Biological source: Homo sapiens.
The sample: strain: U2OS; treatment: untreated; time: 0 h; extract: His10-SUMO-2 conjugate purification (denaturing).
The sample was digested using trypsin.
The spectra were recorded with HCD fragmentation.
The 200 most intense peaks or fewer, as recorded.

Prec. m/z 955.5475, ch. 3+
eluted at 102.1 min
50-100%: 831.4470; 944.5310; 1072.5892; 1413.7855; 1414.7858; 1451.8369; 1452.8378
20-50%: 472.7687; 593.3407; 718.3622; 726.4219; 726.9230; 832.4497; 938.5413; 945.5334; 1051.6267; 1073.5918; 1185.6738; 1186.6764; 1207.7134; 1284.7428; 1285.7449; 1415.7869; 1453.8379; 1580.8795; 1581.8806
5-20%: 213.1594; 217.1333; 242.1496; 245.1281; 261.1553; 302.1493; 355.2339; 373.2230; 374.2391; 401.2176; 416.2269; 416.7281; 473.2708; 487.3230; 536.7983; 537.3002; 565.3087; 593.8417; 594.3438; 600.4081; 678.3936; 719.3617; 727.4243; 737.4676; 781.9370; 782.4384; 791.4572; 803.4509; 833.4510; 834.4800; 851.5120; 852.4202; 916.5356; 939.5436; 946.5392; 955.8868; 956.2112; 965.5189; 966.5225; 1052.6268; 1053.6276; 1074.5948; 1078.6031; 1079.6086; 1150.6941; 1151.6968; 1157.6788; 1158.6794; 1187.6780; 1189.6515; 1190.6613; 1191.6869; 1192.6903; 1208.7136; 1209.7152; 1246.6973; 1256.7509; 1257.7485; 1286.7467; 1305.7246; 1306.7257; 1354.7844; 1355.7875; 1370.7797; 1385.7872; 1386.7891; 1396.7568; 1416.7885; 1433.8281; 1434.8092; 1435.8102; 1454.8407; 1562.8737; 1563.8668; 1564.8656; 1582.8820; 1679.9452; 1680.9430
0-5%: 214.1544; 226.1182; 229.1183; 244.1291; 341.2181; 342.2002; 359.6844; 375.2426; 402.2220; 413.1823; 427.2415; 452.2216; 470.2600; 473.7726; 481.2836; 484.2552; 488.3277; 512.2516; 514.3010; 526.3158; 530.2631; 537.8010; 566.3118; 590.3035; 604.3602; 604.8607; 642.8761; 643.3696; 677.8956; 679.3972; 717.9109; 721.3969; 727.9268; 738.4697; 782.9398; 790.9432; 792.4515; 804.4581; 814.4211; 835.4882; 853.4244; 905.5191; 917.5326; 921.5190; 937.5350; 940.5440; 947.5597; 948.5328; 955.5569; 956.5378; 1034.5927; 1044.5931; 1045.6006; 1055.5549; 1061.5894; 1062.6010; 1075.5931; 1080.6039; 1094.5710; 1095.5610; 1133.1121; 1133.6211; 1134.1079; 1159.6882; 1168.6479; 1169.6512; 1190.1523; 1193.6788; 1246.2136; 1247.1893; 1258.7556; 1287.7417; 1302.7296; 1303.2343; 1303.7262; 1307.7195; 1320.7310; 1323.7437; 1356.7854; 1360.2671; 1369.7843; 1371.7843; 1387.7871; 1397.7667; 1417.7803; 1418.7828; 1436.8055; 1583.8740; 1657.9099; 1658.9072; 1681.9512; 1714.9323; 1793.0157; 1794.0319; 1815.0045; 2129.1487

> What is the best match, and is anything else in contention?
- [+43.0058]-NLRYQLLQLVEPFGVISNHLILNK	high, 99%

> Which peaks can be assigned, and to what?
- internal-LV, 213.1594
- internal-QL-CO, 214.1544
- internal-PF-CO, 217.1333
- internal-VE, 229.1183
- internal-QL, 242.1496
- y2-NH3, 244.1291
- internal-PF, 245.1281
- y2, 261.1553
- internal-PFG, 302.1493
- internal-QLV, 341.2181
- internal-LVE, 342.2002
- internal-QLL, 355.2339
- b5(2+), 359.6844
- y3, 374.2391
- y3 isotope, 375.2426
- internal-PFGV, 401.2176
- internal-PFGV isotope, 402.2220
- b6(2+), 416.2269
- b6(2+) isotope, 416.7281
- b3, 427.2415
- internal-ISNH, 452.2216
- internal-QLVE, 470.2600
- b7(2+), 472.7687
- b7(2+) isotope, 473.2708
- b7(2+) 2nd isotope, 473.7726
- y4, 487.3230
- y4 isotope, 488.3277
- internal-PFGVI, 514.3010
- y9(2+), 526.3158
- b8(2+), 536.7983
- b8(2+) isotope, 537.3002
- b8(2+) 2nd isotope, 537.8010
- b4, 590.3035
- b9(2+), 593.3407
- b9(2+) isotope, 593.8417
- b9(2+) 2nd isotope, 594.3438
- y5, 600.4081
- y11(2+), 604.3602
- y11(2+) isotope, 604.8607
- b10(2+), 642.8761
- y12(2+), 677.8956
- y13-NH3(2+), 717.9109
- b5, 718.3622
- b5 isotope, 719.3617
- y13(2+), 726.4219
- y13(2+) isotope, 726.9230
- y13(2+) 2nd isotope, 727.4243
- y13(2+) 3rd isotope, 727.9268
- y6, 737.4676
- y6 isotope, 738.4697
- y14-H2O(2+), 781.9370
- y14-H2O(2+) isotope, 782.4384
- y14-H2O(2+) 2nd isotope, 782.9398
- y14(2+), 790.9432
- a6, 803.4509
- a6 isotope, 804.4581
- b6-NH3, 814.4211
- b6, 831.4470
- b6 isotope, 832.4497
- b6 2nd isotope, 833.4510
- y7-NH3, 834.4800
- y7-NH3 isotope, 835.4882
- y7, 851.5120
- a7, 916.5356
- a7 isotope, 917.5326
- y8-NH3, 921.5190
- y8, 938.5413
- y8 isotope, 939.5436
- y8 2nd isotope, 940.5440
- b7, 944.5310
- b7 isotope, 945.5334
- b7 2nd isotope, 946.5392
- y9-NH3, 1034.5927
- a8, 1044.5931
- a8 isotope, 1045.6006
- y9, 1051.6267
- y9 isotope, 1052.6268
- y9 2nd isotope, 1053.6276
- b8-NH3, 1055.5549
- b8, 1072.5892
- b8 isotope, 1073.5918
- b8 2nd isotope, 1074.5948
- b8 3rd isotope, 1075.5931
- b19(2+), 1133.1121
- b19(2+) isotope, 1133.6211
- y10, 1150.6941
- y10 isotope, 1151.6968
- a9, 1157.6788
- a9 isotope, 1158.6794
- a9 2nd isotope, 1159.6882
- b9-NH3, 1168.6479
- b9-NH3 isotope, 1169.6512
- b9, 1185.6738
- b9 isotope, 1186.6764
- b9 2nd isotope, 1187.6780
- b20(2+), 1189.6515
- b20(2+) isotope, 1190.1523
- b20(2+) 2nd isotope, 1190.6613
- y11, 1207.7134
- y11 isotope, 1208.7136
- y11 2nd isotope, 1209.7152
- a10, 1256.7509
- a10 isotope, 1257.7485
- a10 2nd isotope, 1258.7556
- b10, 1284.7428
- b10 isotope, 1285.7449
- b10 2nd isotope, 1286.7467
- b10 3rd isotope, 1287.7417
- b22(2+), 1302.7296
- b22(2+) isotope, 1303.2343
- b22(2+) 2nd isotope, 1303.7262
- y12, 1354.7844
- y12 isotope, 1355.7875
- y12 2nd isotope, 1356.7854
- a11, 1385.7872
- a11 isotope, 1386.7891
- a11 2nd isotope, 1387.7871
- b11-NH3, 1396.7568
- b11-NH3 isotope, 1397.7667
- b11, 1413.7855
- b11 isotope, 1414.7858
- b11 2nd isotope, 1415.7869
- b11 3rd isotope, 1416.7885
- y13-H2O, 1433.8281
- y13-NH3, 1434.8092
- y13-NH3 isotope, 1435.8102
- y13-NH3 2nd isotope, 1436.8055
- y13, 1451.8369
- y13 isotope, 1452.8378
- y13 2nd isotope, 1453.8379
- y13 3rd isotope, 1454.8407
- y14-H2O, 1562.8737
- y14-H2O isotope, 1563.8668
- y14-H2O 2nd isotope, 1564.8656
- y14, 1580.8795
- y14 isotope, 1581.8806
- y14 2nd isotope, 1582.8820
- y14 3rd isotope, 1583.8740
- b13, 1657.9099
- b13 isotope, 1658.9072
- y15, 1679.9452
- y15 isotope, 1680.9430
- y15 2nd isotope, 1681.9512
- b14, 1714.9323
- y16, 1793.0157
- y16 isotope, 1794.0319

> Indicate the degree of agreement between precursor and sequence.
The computed m/z is 955.5430; the error is therefore +4.7 ppm.

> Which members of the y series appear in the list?
y2, y3, y4, y5, y6, y7, y8, y9, y10, y11, y12, y13, y14, y15 and y16.